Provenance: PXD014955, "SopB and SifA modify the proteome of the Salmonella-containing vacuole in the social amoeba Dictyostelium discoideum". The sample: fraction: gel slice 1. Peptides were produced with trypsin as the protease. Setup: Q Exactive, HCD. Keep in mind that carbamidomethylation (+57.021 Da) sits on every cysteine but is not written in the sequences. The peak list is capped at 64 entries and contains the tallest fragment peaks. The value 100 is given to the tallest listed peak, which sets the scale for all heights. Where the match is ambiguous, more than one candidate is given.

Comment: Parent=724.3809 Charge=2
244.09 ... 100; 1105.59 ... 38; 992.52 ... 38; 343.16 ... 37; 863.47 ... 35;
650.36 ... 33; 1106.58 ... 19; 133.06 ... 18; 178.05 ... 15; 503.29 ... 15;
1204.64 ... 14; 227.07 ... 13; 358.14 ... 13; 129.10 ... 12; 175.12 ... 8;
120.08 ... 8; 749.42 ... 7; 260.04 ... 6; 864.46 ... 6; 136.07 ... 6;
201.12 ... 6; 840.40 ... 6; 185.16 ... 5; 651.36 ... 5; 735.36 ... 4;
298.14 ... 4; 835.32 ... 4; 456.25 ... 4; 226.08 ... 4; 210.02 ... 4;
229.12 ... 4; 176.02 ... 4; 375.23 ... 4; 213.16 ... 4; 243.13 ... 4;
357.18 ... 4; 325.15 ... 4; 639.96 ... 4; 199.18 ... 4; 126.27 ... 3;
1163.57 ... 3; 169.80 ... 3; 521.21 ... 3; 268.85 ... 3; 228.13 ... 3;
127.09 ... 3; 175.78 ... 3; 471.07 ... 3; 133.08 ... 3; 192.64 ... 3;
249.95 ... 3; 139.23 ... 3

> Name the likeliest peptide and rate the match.
DQVLENVFGATVR
Estimated probability: 99%
Close rivals: none found

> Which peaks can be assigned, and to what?
- 120.08: imm(F)
- 175.12: y1
- 185.16: int VL-CO
- 201.12: int TV
- 213.16: int VL
- 226.08: b2-H2O
- 227.07: b2-NH3
- 228.13: int QV
- 243.13: int LE
- 244.09: b2
- 325.15: b3-H2O
- 343.16: b3
- 357.18: int LEN
- 375.23: y3
- 456.25: b4
- 503.29: y5
- 650.36: y6
- 749.42: y7
- 863.47: y8
- 992.52: y9
- 1105.59: y10